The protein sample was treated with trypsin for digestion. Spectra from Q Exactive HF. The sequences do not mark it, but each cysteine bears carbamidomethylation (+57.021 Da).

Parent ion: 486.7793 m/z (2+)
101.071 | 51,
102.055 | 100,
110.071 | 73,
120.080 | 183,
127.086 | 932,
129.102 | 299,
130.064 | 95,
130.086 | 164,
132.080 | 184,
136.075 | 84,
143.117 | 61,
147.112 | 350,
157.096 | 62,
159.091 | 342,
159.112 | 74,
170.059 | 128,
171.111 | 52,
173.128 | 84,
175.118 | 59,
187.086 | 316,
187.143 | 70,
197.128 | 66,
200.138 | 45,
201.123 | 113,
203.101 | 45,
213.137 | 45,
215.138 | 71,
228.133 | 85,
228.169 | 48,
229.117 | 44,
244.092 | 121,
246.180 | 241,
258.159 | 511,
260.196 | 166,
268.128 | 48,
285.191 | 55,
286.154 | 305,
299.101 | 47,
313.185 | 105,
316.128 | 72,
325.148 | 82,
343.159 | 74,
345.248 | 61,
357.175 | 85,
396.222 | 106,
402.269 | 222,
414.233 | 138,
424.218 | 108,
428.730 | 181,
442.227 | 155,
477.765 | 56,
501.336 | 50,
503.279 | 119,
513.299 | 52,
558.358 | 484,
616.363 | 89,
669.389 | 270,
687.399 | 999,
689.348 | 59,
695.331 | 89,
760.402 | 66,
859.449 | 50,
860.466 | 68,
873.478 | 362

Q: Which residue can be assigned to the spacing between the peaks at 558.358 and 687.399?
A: A gap of 129.041 fits glutamate (E), residue mass 129.043.

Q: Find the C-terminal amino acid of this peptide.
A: The residue is lysine (K).

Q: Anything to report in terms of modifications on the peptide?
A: No modification to report.

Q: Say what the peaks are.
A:
147.112 → y1
246.180 → y2
345.248 → y3
402.269 → y4
501.336 → y5
558.358 → y6
687.399 → y7
873.478 → y8
286.154 → b2
129.102 → y1-18
130.086 → y1-17
228.169 → y2-18
669.389 → y7-18
428.730 → y8-17^2
258.159 → a2
157.096 → int(GV)
313.185 → int(GVGV)
316.128 → int(WE)
343.159 → int(EGVG)
102.055 → imm(E)
159.091 → imm(W)

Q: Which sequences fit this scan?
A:
#1 VWEGVGVVK: 0.99

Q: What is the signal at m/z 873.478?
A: The peak at m/z 873.478 is the ion y8, which here means the last 8 residues (WEGVGVVK), charge 1+.

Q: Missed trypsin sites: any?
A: There are none.

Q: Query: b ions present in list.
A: b2.

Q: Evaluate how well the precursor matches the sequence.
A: Since the calculated m/z is 486.7793, the error works out to 0.0 ppm.